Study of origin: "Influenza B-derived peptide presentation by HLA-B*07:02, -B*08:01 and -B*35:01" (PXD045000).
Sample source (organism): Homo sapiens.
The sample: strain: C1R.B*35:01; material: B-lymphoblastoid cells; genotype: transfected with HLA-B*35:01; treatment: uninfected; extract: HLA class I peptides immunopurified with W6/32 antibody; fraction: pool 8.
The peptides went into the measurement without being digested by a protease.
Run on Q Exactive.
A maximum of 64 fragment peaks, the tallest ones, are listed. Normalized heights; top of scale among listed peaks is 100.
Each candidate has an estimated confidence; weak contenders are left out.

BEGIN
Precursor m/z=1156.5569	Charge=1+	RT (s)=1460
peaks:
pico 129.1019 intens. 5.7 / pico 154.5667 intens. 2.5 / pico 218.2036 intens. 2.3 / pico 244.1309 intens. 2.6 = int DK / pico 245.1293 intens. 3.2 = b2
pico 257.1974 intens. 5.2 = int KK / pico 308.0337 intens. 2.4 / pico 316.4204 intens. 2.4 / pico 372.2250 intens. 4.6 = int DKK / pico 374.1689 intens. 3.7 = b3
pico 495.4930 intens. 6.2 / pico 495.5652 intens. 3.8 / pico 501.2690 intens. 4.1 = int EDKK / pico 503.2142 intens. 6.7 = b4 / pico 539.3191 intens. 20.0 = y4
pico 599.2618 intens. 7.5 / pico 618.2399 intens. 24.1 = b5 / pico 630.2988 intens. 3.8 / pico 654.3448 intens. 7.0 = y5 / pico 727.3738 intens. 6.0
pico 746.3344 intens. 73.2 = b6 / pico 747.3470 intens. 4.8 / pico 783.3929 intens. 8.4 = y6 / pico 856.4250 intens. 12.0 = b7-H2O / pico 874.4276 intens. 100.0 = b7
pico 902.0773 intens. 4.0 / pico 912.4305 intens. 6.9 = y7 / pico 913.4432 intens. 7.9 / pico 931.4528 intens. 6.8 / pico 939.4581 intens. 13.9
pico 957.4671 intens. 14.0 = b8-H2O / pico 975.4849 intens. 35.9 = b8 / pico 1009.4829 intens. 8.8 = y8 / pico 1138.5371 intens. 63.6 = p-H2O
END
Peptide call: FPEEDKKTY
ID confidence: confident, 99%
PTMs: none
Theoretical neutral mass: 1155.5448 Da
Error: +4.2 ppm
Protein: NADH dehydrogenase [ubiquinone] 1 subunit C2 (NDUFC2, O95298)
Stretches of unproven order: none